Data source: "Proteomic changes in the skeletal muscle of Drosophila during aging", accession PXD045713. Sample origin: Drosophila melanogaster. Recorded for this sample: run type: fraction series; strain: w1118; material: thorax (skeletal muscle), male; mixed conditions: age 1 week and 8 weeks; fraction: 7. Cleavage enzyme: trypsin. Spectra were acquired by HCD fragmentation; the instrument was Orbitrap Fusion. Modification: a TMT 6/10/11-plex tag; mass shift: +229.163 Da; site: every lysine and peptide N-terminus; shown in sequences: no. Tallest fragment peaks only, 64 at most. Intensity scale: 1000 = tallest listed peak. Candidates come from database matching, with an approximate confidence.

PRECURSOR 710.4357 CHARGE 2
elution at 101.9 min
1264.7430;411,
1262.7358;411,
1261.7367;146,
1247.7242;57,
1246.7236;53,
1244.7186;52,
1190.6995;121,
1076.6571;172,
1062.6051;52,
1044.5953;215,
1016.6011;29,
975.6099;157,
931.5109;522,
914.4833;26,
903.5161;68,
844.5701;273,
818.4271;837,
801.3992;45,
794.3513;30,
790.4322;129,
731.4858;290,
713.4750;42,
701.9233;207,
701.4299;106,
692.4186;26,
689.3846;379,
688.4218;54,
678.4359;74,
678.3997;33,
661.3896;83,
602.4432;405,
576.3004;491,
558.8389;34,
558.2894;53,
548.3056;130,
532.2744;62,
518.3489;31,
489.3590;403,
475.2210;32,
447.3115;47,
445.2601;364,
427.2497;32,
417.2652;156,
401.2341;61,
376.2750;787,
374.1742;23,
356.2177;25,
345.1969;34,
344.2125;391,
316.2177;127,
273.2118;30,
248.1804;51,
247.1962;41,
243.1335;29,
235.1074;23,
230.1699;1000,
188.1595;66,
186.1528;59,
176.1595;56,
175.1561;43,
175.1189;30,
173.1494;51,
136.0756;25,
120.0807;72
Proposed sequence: NTMLELLK
Confidence in the match: very strong, 99%
Modified residues: only the fixed ones; Elemental formula: C58[13C]8H116N12[15N]2O17S; Cleavages seen: 7 of 7; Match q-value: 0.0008; Order not fixed by the main ion series: none
Peak labels: 376.2750 y1 | 489.3590 y2 | 602.4432 y3 | 731.4858 y4 | 844.5701 y5 | 975.6099 y6 | 1076.6571 y7 | 344.2125 b1 | 445.2601 b2 | 576.3004 b3 | 689.3846 b4 | 818.4271 b5 | 931.5109 b6 | 1044.5953 b7 | 713.4750 y4-H2O | 427.2497 b2-H2O | 558.2894 b3-H2O | 801.3992 b5-NH3 | 914.4833 b6-NH3 | 316.2177 a1 | 417.2652 a2 | 548.3056 a3 | 661.3896 a4 | 790.4322 a5 | 903.5161 a6 | 1016.6011 a7 | 701.4299 precursor-H2O^2 | 701.9233 precursor-NH3^2 | 243.1335 int. LE | 356.2177 int. LEL | 374.1742 int. MLE | 475.2210 int. TMLE | 230.1699 tag ion